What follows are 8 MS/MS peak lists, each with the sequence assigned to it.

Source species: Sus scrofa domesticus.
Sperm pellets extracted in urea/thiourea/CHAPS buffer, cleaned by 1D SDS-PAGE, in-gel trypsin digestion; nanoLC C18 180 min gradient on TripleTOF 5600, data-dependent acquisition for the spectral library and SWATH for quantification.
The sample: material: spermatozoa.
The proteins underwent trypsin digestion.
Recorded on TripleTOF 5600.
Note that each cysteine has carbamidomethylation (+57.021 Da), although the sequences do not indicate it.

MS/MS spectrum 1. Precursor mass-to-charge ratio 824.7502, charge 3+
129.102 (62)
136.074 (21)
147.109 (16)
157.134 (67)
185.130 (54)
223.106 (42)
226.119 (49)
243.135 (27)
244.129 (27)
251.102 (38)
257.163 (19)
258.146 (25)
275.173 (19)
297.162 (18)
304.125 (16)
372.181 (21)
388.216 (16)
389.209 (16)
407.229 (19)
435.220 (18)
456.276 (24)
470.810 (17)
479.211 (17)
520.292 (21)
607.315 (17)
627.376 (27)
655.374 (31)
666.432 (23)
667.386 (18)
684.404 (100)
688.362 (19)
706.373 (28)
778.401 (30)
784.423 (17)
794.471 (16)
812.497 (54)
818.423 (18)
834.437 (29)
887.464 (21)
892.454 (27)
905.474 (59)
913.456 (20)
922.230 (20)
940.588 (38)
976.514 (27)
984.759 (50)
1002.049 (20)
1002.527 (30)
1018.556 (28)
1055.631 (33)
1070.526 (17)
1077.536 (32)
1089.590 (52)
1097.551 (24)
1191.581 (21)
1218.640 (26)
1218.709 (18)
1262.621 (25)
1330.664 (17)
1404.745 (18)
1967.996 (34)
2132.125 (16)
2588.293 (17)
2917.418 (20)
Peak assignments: 388.216 -> y(4), 778.401 -> y(7) +YQV, 892.454 -> y(8) +N, 1077.536 -> y(10) +NA, 1191.581 -> y(11) +N, 1262.621 -> y(12) +A, 688.362 -> y(13)^2 +L, 1097.551 -> b(11), 129.102 -> y(1)-H2O, 136.074 -> Y immonium
Best hit: AALAELEEQAALANNANYQVSGPK, probability 0.90
PTMs: none; Theoretical neutral mass: 2471.2292 Da; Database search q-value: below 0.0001

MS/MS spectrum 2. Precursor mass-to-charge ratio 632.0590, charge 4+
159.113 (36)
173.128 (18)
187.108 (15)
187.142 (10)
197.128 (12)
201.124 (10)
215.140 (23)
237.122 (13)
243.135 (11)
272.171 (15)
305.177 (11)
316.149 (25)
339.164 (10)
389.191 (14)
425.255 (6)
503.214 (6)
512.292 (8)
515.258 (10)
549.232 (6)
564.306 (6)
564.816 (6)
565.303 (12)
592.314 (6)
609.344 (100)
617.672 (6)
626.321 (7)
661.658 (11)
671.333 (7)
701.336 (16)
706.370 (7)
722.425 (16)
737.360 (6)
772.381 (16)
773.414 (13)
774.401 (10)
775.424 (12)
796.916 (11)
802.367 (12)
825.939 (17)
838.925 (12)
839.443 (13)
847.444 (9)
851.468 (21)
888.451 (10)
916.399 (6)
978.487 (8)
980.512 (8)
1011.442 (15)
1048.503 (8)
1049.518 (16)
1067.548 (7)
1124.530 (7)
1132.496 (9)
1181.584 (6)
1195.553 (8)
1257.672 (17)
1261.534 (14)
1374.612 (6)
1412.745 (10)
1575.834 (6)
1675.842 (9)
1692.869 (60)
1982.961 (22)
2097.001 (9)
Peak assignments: 425.255 -> y(3) +HLR, 512.292 -> y(4) +S, 609.344 -> y(5) +P, 305.177 -> y(5)^2, 722.425 -> y(6) +L, 851.468 -> y(7) +E, 980.512 -> y(8) +E, 1067.548 -> y(9) +S, 1181.584 -> y(10) +N, 1982.961 -> y(18), 661.658 -> y(18)^3, 2097.001 -> y(19) +N, 737.360 -> y(20)^3 +L, 187.108 -> b(2) +SV, 316.149 -> b(3) +E, 592.314 -> y(5)-NH3, 1049.518 -> y(9)-H2O, 159.113 -> a(2), 389.191 -> int PGPH
Best hit: SVELNPGPHPQGMNSEELPSHLR, probability 0.99
PTMs: none; Theoretical neutral mass: 2524.2129 Da; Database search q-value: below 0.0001

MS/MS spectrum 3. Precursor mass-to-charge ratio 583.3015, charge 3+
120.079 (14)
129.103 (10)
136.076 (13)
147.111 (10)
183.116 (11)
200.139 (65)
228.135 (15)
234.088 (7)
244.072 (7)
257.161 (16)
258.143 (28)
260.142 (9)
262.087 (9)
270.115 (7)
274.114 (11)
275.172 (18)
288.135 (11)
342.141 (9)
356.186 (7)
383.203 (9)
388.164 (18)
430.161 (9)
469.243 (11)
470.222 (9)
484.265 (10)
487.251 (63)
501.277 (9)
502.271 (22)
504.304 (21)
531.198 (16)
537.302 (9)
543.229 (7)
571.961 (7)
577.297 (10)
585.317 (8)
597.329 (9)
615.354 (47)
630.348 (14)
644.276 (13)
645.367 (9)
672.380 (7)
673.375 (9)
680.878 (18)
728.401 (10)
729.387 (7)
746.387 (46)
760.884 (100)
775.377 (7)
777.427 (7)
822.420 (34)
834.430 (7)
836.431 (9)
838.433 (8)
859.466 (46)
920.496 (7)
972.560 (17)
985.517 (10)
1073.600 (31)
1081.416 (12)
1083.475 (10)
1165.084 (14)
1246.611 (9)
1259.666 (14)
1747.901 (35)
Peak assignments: 147.111 -> y(1) +K, 275.172 -> y(2) +Q, 487.251 -> y(4) +PD, 615.354 -> y(5) +K, 746.387 -> y(6) +M, 859.466 -> y(7) +L, 972.560 -> y(8) +I, 1073.600 -> y(9) +T, 537.302 -> y(9)^2, 1259.666 -> y(10) +W, 630.348 -> y(10)^2, 680.878 -> y(11)^2 +T, 760.884 -> y(12)^2 +C, 228.135 -> b(2) +NL, 388.164 -> b(3) +C, 129.103 -> y(1)-H2O, 257.161 -> y(2)-H2O, 258.143 -> y(2)-NH3, 469.243 -> y(4)-H2O, 470.222 -> y(4)-NH3, 597.329 -> y(5)-H2O, 200.139 -> a(2), 577.297 -> precursor-H2O^3, 260.142 -> int MK, 262.087 -> int CT, 288.135 -> int TW
Best hit: NLCTWTILMKPDQK, probability 0.99
PTMs: only the fixed ones; Theoretical neutral mass: 1746.8797 Da; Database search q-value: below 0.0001

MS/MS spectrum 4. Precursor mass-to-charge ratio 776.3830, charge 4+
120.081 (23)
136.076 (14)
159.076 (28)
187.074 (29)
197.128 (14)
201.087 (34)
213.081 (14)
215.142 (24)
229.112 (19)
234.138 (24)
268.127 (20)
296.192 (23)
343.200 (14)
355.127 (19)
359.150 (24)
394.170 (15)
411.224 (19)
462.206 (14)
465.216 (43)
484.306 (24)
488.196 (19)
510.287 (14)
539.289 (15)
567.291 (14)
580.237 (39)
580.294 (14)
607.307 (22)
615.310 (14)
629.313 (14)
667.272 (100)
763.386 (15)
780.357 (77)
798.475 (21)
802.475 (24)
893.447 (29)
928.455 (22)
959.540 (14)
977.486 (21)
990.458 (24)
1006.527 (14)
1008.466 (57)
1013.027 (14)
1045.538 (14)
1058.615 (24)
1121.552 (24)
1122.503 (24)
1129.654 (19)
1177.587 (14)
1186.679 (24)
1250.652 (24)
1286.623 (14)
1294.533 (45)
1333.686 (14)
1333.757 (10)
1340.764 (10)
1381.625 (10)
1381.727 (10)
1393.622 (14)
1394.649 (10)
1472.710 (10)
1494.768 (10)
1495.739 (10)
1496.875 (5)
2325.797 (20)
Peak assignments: 394.170 -> y(3) +CSK, 465.216 -> y(4) +A, 580.237 -> y(5) +D, 667.272 -> y(6) +S, 780.357 -> y(7) +L, 893.447 -> y(8) +L, 1008.466 -> y(9) +D, 1121.552 -> y(10) +I, 990.458 -> y(17)^2, 187.074 -> b(2) +DA, 1494.768 -> b(14), 159.076 -> a(2), 343.200 -> int ITQ, 488.196 -> int TQEE
Best hit: DAAPVLEGLKEEEITQEEIDLLSDACSK, probability 0.90
PTMs: only the fixed ones; Theoretical neutral mass: 3101.4962 Da; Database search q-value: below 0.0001

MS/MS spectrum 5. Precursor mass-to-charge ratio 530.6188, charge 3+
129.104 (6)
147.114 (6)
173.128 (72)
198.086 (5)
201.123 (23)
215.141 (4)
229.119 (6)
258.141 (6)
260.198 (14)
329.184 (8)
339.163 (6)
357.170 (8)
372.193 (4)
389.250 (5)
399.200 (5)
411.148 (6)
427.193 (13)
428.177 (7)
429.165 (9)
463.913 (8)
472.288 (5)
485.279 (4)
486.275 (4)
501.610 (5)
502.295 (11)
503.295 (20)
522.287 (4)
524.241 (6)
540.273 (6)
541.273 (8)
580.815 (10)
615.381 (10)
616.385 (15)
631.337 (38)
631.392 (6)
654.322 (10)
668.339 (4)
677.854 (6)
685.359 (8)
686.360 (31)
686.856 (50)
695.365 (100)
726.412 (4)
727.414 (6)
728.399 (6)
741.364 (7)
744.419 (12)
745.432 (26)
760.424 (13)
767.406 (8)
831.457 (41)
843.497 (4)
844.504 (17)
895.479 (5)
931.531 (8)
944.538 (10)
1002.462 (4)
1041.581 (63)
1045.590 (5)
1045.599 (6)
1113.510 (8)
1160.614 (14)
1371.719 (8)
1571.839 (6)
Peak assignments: 147.114 -> y(1) +K, 260.198 -> y(2) +I, 760.424 -> y(6), 831.457 -> y(7) +A, 944.538 -> y(8) +I, 1045.590 -> y(9) +T, 1160.614 -> y(10) +D, 580.815 -> y(10)^2, 631.337 -> y(11)^2 +T, 695.365 -> y(12)^2 +Q, 463.913 -> y(12)^3, 501.610 -> y(13)^3 +L, 201.123 -> b(2) +SL, 329.184 -> b(3) +Q, 129.104 -> y(1)-H2O, 485.279 -> y(4)-H2O, 372.193 -> y(6)-NH3^2, 1371.719 -> y(12)-H2O, 686.360 -> y(12)-H2O^2, 686.856 -> y(12)-NH3^2, 741.364 -> b(7)-H2O, 173.128 -> a(2), 215.141 -> int TI
Best hit: SLQTDTIAEKNEIK, probability 0.99
PTMs: none; Theoretical neutral mass: 1588.8308 Da; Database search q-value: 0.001

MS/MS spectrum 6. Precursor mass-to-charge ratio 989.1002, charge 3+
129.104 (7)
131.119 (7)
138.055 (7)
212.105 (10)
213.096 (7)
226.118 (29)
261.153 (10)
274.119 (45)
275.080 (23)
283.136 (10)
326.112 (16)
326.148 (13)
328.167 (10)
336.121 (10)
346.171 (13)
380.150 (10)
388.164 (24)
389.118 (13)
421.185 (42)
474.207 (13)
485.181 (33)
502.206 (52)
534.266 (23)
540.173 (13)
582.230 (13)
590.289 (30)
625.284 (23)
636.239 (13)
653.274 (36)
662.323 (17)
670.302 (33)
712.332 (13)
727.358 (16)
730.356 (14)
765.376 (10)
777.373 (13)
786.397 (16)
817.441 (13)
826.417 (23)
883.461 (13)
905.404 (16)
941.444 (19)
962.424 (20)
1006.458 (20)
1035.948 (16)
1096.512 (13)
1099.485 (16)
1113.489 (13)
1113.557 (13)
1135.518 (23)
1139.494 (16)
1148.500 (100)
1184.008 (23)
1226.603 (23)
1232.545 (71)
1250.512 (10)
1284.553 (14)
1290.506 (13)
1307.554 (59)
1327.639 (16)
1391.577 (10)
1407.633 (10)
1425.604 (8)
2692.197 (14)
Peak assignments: 261.153 -> y(2) +NK, 421.185 -> y(3) +C, 534.266 -> y(4) +I, 662.323 -> y(5) +Q, 905.404 -> y(7) +EN, 1006.458 -> y(8) +T, 1135.518 -> y(9) +E, 1250.512 -> y(10) +D, 1307.554 -> y(11) +G, 962.424 -> y(17)^2, 1035.948 -> y(18)^2 +F, 1148.500 -> y(20)^2 +PQ, 1184.008 -> y(21)^2 +A, 1232.545 -> y(22)^2 +P, 2692.197 -> y(24) +NN, 274.119 -> b(2) +LC, 388.164 -> b(3) +N, 502.206 -> b(4) +N, 670.302 -> b(6) +PA, 1099.485 -> b(10), 1290.506 -> y(11)-NH3, 485.181 -> b(4)-NH3, 582.230 -> b(5)-NH3, 653.274 -> b(6)-NH3, 1139.494 -> b(11)-NH3, 226.118 -> int PQ, 275.080 -> int CN
Best hit: LCNNPAPQFGGKDCVGDETENQICNK, probability 0.99
PTMs: only the fixed ones; Theoretical neutral mass: 2964.2800 Da; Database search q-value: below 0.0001

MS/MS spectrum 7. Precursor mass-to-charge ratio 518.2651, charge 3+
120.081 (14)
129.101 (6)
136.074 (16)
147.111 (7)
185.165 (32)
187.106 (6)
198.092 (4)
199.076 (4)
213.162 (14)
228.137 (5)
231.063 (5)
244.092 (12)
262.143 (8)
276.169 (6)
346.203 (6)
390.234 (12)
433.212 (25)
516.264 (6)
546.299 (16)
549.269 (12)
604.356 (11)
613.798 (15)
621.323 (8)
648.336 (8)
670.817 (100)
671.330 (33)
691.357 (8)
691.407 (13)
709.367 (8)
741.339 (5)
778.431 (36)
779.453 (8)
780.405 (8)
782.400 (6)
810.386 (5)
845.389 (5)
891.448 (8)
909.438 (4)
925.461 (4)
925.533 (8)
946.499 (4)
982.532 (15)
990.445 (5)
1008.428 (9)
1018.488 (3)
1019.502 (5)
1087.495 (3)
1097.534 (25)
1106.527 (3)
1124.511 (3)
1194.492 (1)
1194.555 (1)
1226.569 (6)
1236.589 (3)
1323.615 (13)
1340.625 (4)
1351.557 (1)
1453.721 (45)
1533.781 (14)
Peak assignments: 147.111 -> y(1) +K, 262.143 -> y(2) +D, 390.234 -> y(3) +K, 604.356 -> y(5) +TI, 691.407 -> y(6) +S, 346.203 -> y(6)^2, 778.431 -> y(7) +S, 982.532 -> y(9) +GF, 1097.534 -> y(10) +D, 549.269 -> y(10)^2, 1226.569 -> y(11) +E, 613.798 -> y(11)^2, 1340.625 -> y(12) +N, 670.817 -> y(12)^2, 1453.721 -> y(13) +L, 213.162 -> b(2) +VL, 129.101 -> y(1)-H2O, 187.106 -> y(3)-NH3^2, 1323.615 -> y(12)-NH3, 185.165 -> a(2), 244.092 -> int NE, 120.081 -> F immonium
Best hit: VLNEDGFSSTIKDK, probability 0.99
PTMs: none; Theoretical neutral mass: 1551.7781 Da; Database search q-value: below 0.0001

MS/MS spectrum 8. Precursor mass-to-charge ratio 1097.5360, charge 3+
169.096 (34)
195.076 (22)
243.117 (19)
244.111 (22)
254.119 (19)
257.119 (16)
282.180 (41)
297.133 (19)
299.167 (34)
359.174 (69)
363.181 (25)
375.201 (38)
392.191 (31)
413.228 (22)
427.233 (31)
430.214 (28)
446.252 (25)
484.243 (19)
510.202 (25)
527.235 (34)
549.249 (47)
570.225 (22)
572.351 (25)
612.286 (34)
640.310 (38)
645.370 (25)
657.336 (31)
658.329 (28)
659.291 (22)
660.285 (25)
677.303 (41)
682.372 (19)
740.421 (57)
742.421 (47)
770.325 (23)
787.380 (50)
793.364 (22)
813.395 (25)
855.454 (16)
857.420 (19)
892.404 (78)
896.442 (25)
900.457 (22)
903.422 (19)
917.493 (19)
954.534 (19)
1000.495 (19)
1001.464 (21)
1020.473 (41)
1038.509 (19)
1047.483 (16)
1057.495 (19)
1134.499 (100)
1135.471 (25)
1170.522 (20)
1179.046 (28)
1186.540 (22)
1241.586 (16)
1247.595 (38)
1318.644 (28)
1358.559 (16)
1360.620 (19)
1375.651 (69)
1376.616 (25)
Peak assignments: 363.181 -> y(3) +SEK, 549.249 -> y(5) +GE, 677.303 -> y(6) +Q, 892.404 -> y(8) +SQ, 1020.473 -> y(9) +Q, 1134.499 -> y(10) +N, 1247.595 -> y(11) +L, 1318.644 -> y(12) +A, 1375.651 -> y(13) +G, 359.174 -> b(3) +NML, 430.214 -> b(4) +A, 657.336 -> b(6) +NI, 917.493 -> b(8) +FL, 659.291 -> y(6)-H2O, 660.285 -> y(6)-NH3, 1179.046 -> y(22)-NH3^2, 527.235 -> b(5)-NH3, 640.310 -> b(6)-NH3, 787.380 -> b(7)-NH3, 900.457 -> b(8)-NH3, 169.096 -> int PA, 282.180 -> int LPA, 375.201 -> int NIF, 427.233 -> int ALNQ
Best hit: NMLANIFLPAIMATNNWGALNQSQQGESEK, probability 0.90
PTMs: none; Theoretical neutral mass: 3289.5860 Da; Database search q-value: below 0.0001